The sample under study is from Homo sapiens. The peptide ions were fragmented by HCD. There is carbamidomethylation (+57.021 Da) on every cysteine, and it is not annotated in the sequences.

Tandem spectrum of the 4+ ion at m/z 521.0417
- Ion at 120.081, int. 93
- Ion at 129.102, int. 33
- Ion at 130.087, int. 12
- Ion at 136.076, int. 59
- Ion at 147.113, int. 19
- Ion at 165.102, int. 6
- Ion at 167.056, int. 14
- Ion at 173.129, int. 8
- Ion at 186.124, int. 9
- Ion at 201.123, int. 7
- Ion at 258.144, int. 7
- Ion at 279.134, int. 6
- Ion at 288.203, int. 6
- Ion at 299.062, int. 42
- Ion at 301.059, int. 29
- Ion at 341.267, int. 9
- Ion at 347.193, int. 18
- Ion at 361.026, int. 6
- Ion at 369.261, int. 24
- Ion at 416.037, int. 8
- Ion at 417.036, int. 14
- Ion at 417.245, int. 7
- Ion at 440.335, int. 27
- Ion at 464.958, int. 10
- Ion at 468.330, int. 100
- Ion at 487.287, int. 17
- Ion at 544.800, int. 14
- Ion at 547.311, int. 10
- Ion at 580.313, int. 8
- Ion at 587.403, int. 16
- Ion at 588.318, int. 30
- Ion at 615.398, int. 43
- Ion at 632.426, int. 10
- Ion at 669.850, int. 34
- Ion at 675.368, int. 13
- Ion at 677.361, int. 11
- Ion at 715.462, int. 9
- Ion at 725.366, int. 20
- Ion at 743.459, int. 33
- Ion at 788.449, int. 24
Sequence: RIVVFQYSDGKLQTVAEK
Reliability: 0.99
Alternative assignments: none
Mods: none; Elemental formula: C94H153N25O28; Mass error: +2.9 ppm; From protein: DNA damage-binding protein 1 (DDB1, Q16531); Taxon: Homo sapiens; Measured neutral mass: 2080.138 Da
Interpreted peaks:
147.113	y1
347.193	y3
547.311	y5
675.368	y6
788.449	y7
487.287	y9++
544.800	y10++
588.318	y11++
669.850	y12++
369.261	b3
468.330	b4
615.398	b5
743.459	b6
129.102	y1-H2O
130.087	y1-NH3
258.144	y2-H2O
725.366	y13-NH3++
341.267	a3
440.335	a4
587.403	a5
715.462	a6
173.129	internal-TV-CO
186.124	internal-GK
201.123	internal-TV
120.081	Imm-F
136.076	Imm-Y